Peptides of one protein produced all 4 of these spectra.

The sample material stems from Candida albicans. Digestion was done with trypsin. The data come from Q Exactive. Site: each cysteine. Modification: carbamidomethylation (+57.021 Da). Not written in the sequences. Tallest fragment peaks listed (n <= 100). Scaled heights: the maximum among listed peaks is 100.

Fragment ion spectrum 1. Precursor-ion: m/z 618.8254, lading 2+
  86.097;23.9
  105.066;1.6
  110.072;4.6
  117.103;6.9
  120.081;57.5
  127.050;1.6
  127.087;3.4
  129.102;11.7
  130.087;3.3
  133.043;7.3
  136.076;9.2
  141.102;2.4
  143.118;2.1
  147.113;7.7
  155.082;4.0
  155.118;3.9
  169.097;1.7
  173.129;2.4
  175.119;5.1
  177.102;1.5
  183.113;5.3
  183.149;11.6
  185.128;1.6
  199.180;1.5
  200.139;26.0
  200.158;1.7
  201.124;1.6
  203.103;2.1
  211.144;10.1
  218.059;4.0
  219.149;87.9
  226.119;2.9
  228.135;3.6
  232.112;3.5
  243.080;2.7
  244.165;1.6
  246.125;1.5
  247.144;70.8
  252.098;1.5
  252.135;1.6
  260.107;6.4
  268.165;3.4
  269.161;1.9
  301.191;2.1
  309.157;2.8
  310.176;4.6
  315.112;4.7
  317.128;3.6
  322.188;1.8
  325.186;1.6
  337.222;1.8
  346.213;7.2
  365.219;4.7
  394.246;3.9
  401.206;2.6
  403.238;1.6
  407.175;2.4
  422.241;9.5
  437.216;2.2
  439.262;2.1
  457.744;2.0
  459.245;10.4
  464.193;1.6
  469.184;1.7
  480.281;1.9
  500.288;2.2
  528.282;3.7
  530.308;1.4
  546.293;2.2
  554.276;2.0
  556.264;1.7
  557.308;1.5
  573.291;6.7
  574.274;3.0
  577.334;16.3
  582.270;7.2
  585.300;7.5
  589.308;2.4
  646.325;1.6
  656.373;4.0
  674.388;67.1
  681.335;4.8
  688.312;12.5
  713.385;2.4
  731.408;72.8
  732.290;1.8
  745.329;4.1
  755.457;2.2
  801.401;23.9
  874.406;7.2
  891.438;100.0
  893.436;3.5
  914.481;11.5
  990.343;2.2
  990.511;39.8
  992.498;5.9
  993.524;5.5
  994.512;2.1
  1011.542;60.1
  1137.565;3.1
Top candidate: VFVCGPPGLYK - 0.99
Fragment assignments: 86.097 is imm. L/I; 120.081 is imm. F; 127.087 is int GP-CO; 129.102 is y1-H2O; 130.087 is y1-NH3; 133.043 is imm. C(cam); 136.076 is imm. Y; 147.113 is y1; 155.082 is int GP; 218.059 is int CG; 219.149 is a2; 232.112 is int VC-CO; 247.144 is b2; 252.135 is int GPP; 260.107 is int VC; 268.165 is int PGL; 309.157 is int GPPG; 310.176 is y2; 315.112 is int CGP; 317.128 is int VCG; 346.213 is b3; 365.219 is int PPGL; 407.175 is int FVC; 464.193 is int FVCG; 480.281 is y4; 528.282 is int PPGLY; 577.334 is y5; 674.388 is y6; 731.408 is y7; 874.406 is y8-NH3; 891.438 is y8; 990.511 is y9; 1137.565 is y10

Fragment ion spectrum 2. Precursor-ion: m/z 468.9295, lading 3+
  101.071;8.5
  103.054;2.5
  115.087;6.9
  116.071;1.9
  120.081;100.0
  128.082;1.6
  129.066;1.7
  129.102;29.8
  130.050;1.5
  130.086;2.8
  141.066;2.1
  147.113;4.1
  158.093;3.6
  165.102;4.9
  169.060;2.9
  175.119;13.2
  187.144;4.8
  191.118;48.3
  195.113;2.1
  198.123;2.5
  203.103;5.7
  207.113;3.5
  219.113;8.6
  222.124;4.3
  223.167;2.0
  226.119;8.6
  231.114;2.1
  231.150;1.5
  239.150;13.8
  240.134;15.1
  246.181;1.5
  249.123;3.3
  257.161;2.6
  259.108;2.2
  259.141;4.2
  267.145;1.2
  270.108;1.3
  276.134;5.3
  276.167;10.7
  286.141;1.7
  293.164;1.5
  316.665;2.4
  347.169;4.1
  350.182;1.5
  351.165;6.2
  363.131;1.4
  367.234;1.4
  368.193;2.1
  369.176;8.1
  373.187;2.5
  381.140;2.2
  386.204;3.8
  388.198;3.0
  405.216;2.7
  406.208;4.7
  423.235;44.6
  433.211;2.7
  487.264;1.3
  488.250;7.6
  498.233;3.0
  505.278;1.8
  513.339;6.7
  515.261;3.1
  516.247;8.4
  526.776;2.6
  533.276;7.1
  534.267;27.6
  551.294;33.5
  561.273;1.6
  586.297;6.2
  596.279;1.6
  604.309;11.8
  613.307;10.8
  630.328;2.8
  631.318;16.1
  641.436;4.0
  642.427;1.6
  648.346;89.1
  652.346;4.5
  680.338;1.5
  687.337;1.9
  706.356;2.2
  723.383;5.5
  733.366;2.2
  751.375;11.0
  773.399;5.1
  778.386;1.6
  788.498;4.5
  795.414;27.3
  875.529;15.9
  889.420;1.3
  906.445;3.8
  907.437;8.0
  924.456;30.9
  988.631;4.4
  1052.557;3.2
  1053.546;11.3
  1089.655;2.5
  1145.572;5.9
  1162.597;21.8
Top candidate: EGETLSFKGPIVK - 0.99
Fragment assignments: 120.081 is imm. F; 129.102 is y1-H2O; 130.086 is y1-NH3; 147.113 is y1; 169.060 is b2-H2O; 246.181 is y2; 513.339 is y5; 641.436 is y6; 788.498 is y7; 875.529 is y8; 988.631 is y9; 1089.655 is y10

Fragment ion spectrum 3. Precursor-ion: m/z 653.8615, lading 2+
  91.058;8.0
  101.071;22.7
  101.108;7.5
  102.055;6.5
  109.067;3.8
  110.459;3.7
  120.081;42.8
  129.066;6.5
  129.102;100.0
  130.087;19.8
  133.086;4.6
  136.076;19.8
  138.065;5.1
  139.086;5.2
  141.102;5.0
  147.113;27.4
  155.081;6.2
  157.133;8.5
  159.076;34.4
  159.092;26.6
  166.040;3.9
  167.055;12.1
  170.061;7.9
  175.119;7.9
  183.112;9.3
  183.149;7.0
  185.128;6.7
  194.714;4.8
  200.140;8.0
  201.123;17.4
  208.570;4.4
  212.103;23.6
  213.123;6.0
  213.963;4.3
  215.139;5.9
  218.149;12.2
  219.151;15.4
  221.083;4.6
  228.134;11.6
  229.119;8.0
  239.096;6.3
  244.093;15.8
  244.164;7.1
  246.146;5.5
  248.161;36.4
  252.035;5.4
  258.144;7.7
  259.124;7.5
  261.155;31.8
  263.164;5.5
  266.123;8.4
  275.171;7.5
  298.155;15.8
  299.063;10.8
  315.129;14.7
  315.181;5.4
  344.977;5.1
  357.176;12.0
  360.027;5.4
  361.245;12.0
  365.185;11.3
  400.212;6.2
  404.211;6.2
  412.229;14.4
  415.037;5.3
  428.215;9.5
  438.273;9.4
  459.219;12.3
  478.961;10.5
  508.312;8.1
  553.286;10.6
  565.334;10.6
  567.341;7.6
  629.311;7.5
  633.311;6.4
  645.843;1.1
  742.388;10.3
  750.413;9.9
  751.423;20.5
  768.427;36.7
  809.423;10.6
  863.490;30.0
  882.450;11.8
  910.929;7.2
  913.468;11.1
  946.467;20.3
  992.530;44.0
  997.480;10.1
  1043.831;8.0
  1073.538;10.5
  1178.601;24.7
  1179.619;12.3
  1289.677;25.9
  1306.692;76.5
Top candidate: KWEGQIGFITK - 0.99
Fragment assignments: 101.071 is imm. Q; 101.108 is a1; 102.055 is imm. E; 120.081 is imm. F; 129.102 is y1-H2O; 130.087 is y1-NH3; 147.113 is y1; 159.092 is imm. W; 248.161 is y2; 298.155 is b2-NH3; 315.129 is int EGQ; 315.181 is b2; 361.245 is y3; 400.212 is b7 2+; 428.215 is int EGQI; 508.312 is y4; 565.334 is y5; 629.311 is b5; 742.388 is b6; 863.490 is y8; 946.467 is b8; 992.530 is y9; 1178.601 is y10

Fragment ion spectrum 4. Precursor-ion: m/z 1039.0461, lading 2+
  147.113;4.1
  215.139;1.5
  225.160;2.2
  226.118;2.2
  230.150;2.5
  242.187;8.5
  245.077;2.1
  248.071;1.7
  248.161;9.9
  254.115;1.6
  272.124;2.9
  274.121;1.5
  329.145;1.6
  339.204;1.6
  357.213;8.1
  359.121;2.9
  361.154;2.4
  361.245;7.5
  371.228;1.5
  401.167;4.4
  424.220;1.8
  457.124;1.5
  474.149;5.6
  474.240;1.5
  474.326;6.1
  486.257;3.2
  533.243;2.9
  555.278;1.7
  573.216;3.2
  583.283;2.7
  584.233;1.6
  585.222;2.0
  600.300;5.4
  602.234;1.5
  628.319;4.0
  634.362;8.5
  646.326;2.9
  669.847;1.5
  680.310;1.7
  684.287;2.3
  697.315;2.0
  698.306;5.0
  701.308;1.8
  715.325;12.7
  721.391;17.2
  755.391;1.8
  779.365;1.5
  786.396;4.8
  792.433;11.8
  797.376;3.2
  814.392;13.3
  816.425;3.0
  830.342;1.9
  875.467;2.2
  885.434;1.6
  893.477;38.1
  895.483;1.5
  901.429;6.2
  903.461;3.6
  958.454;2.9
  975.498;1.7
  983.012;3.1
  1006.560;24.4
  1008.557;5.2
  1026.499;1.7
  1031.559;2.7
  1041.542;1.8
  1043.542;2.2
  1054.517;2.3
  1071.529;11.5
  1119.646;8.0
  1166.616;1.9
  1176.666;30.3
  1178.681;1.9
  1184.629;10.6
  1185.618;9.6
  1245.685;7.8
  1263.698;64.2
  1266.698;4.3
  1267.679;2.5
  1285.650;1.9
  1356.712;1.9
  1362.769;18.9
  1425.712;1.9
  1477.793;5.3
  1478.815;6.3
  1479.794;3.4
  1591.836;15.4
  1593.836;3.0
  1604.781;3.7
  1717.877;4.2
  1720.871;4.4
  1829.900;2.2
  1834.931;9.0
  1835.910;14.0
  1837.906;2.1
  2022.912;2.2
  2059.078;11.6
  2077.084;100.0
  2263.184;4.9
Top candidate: LKDENDVSGLITASCLLTK - 0.99
Fragment assignments: 147.113 is y1; 215.139 is int IT; 225.160 is b2-NH3; 230.150 is y2-H2O; 242.187 is b2; 245.077 is int DE; 248.071 is int SC; 248.161 is y2; 274.121 is int CL; 329.145 is int NDV; 339.204 is b3-H2O; 357.213 is b3; 359.121 is int DEN; 361.154 is int SCL; 361.245 is y3; 371.228 is int SGLI; 474.149 is int DEND; 474.240 is int SCLL; 474.326 is y4; 486.257 is b4; 600.300 is b5; 634.362 is y5; 669.847 is b13-H2O 2+; 697.315 is b6-H2O; 698.306 is b6-NH3; 715.325 is b6; 721.391 is y6; 786.396 is a7; 792.433 is y7; 797.376 is b7-NH3; 814.392 is b7; 875.467 is y8-H2O; 893.477 is y8; 901.429 is b8; 958.454 is b9; 1006.560 is y9; 1043.542 is a10; 1054.517 is b10-NH3; 1071.529 is b10; 1119.646 is y10; 1166.616 is b11-H2O; 1176.666 is y11; 1184.629 is b11; 1245.685 is y12-H2O; 1263.698 is y12; 1285.650 is b12; 1356.712 is b13; 1362.769 is y13; 1425.712 is b14-H2O; 1477.793 is y14; 1591.836 is y15; 1720.871 is y16; 1835.910 is y17; 2077.084 is precursor

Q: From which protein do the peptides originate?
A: NADH-cytochrome b5 reductase 2 (MCR1, Q59M70).

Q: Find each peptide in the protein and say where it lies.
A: LKDENDVSGLITASCLLTK (75-93), EGETLSFKGPIVK (139-151), KWEGQIGFITK (233-243), VFVCGPPGLYK (259-269).

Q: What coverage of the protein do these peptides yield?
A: The protein has 301 residues and they cover 54 of them (18%).